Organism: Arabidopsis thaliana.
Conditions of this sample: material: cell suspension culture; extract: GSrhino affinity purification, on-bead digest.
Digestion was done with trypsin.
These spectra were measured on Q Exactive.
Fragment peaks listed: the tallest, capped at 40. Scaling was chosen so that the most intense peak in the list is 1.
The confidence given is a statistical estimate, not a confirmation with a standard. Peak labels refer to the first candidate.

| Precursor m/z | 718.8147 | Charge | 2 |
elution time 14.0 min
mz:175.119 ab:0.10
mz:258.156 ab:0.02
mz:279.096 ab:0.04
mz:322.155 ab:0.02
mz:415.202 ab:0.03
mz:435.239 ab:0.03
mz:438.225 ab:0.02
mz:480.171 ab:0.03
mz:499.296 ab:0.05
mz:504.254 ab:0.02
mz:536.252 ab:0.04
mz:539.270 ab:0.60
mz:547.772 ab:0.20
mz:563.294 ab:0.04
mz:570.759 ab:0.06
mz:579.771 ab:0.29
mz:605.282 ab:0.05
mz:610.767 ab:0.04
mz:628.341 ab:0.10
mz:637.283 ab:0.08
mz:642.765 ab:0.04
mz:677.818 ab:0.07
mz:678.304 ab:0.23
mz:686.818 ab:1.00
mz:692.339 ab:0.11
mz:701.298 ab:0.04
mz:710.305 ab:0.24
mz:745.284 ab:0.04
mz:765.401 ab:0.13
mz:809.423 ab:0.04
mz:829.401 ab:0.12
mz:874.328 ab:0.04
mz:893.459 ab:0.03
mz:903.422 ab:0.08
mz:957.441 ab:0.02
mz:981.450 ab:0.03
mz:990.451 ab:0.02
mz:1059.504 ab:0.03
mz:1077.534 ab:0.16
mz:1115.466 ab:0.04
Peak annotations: 175.12 y1 +R; 322.16 y2 +M(+15.99); 435.24 y3 +L; 563.29 y4 +Q; 692.34 y5 +E; 829.40 y6 +H; 415.20 y6++; 957.44 y7 +Q; 536.25 y8++ +N; 579.77 y9++ +S; 637.28 y10++ +D; 279.10 b2 +YD; 480.17 b4 +SN; 745.28 b6 +QH; 874.33 b7 +E; 1115.47 b9 +QL; 258.16 y2-CH4SO; 499.30 y4-CH4SO; 628.34 y5-CH4SO; 765.40 y6-CH4SO; 893.46 y7-CH4SO; 504.25 y8-CH4SO++; 547.77 y9-CH4SO++; 570.76 y9-H2O++; 605.28 y10-CH4SO++; 686.82 precursor-CH4SO++; 710.31 precursor-NH3++
Peptide call: YDSNQHEQLM(+15.99)R (prob. 0.99)
Modified residues: oxidation on M10
Calculated mass: 1435.6150 Da
Precursor error: -0.1 ppm
Intensity explained: 68%
Bond coverage: 10 of 10
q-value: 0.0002
Observed mass: 1435.615 Da
Stretches of unproven order: none